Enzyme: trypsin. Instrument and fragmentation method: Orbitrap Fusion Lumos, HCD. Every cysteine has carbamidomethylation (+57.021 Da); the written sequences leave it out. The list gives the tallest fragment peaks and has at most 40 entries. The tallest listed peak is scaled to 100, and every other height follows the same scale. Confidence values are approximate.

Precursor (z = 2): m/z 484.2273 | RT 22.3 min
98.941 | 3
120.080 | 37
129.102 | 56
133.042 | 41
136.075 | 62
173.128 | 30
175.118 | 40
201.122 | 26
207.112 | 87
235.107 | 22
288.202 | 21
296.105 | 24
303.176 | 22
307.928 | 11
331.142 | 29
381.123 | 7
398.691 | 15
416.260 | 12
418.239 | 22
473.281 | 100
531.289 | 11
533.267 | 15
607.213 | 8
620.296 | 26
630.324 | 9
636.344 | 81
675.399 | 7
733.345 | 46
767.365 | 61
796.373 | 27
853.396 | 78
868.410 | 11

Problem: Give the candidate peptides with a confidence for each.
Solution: SFSDDQLR 99%

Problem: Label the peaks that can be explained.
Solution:
  207.112 a2
  733.345 y6
  175.118 y1
  120.080 Imm-F
  235.107 b2
  288.202 y2
  416.260 y3
  531.289 y4

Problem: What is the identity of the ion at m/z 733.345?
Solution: m/z 733.345 is identified as y6, representing the last 6 residues (SDDQLR), charge 1+.

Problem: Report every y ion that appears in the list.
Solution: y1, y2, y3, y4 and y6.